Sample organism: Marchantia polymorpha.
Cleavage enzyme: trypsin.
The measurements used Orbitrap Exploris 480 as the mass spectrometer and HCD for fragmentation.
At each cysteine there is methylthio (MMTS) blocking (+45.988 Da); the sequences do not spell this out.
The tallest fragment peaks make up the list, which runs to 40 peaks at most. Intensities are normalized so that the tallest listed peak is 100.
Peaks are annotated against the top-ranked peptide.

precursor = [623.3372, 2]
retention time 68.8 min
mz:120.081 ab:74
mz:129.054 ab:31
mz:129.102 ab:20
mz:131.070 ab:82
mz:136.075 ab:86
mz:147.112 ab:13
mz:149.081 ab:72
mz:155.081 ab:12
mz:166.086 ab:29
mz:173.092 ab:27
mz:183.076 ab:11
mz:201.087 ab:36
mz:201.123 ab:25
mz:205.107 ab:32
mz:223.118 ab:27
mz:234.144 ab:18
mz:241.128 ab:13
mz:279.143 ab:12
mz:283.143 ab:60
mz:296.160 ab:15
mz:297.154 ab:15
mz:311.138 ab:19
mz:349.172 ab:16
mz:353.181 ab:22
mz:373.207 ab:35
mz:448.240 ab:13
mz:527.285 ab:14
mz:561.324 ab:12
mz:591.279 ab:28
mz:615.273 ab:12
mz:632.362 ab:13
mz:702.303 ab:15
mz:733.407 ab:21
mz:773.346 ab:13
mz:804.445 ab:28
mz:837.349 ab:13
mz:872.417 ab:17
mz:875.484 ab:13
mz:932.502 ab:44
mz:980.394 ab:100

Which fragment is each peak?
129.10: y1-18
147.11: y1
173.09: a2
183.08: b2-18
201.09: b2
234.14: y2
296.16: b3-18
349.17: y3
353.18: b4-18
448.24: y4
561.32: y5
632.36: y6
733.41: y7
804.45: y8
875.48: y9
932.50: y10

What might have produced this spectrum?
EALGAATALVDSK
Confidence in the match: 0.99
Runners-up: nothing close